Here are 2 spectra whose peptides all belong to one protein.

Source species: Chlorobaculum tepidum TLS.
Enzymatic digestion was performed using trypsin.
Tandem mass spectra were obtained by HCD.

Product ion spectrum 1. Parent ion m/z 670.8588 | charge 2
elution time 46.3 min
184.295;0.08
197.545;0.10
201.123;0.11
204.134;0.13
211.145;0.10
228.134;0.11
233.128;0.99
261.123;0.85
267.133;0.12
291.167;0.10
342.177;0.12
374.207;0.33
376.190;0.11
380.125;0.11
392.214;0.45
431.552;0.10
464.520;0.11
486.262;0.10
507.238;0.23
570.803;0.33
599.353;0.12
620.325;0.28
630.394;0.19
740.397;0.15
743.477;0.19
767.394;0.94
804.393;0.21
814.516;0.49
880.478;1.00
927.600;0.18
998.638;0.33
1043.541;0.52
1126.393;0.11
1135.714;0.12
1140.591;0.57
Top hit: SLPYIFIDTSGK
P(correct): 0.99
Peaks accounted for: y2 at 204.134, y3 at 291.167, y4 at 392.214, y5 at 507.238, y6 at 620.325, y7 at 767.394, y8 at 880.478, y9 at 1043.541, y10 at 1140.591, y10^2 at 570.803, b2 at 201.123, y4-H2O at 374.207, int. LP at 211.145, int. PY-CO at 233.128, int. PY at 261.123, int. FID at 376.190

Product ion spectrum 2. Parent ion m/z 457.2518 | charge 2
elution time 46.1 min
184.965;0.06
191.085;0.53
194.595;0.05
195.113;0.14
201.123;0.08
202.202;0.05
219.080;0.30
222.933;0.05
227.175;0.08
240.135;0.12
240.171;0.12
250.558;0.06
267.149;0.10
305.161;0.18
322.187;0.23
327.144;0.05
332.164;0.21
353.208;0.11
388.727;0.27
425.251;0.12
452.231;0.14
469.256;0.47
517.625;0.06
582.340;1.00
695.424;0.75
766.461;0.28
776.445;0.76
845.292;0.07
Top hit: M[Oxidation]ALLFFR
P(correct): 0.99
Peaks accounted for: y2 at 322.187, y3 at 469.256, y4 at 582.340, y5 at 695.424, y6 at 766.461, b2 at 219.080, b3 at 332.164, y2-NH3 at 305.161, y3-NH3 at 452.231, a2 at 191.085, precursor-CH4SO^2 at 425.251, int. LL at 227.175

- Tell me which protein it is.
  magnesium chelatase (bchH-3, H2VFJ9).

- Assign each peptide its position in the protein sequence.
  MALLFFR (236-242), SLPYIFIDTSGK (746-757).

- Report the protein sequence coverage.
  Of 1271 residues, they cover 19 (1%).